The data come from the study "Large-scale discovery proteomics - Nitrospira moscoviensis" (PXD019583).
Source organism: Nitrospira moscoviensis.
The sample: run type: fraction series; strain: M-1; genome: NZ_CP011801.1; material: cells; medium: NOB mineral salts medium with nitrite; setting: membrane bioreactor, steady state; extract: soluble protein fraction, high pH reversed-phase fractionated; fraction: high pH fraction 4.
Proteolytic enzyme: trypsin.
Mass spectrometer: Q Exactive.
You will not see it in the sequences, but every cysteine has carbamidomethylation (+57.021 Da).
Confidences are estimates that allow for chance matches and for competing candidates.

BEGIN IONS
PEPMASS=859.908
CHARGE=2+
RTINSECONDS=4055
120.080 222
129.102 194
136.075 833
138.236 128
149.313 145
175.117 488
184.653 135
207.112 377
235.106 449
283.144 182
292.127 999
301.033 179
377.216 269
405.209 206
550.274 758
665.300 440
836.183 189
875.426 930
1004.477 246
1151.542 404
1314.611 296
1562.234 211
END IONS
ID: AYGLYFEPLN[Deamidated]CSKR
Conf.: confident, 99%
PTMs: deamidation on N10 | Molecular formula: C78H115N19O23S | Monoisotopic mass: 1717.8134 Da | Share of listed intensity explained: 72% | Cleavages seen: 8 of 13 | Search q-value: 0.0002
Matched peaks: y(1) 175.117, y(4) 550.274, y(5) 665.300, y(8) 1004.477, y(9) 1151.542, y(10) 1314.611, b(2) 235.106, b(3) 292.127, b(4) 405.209, a(2) 207.112, a(4) 377.216, imm. F 120.080, imm. Y 136.075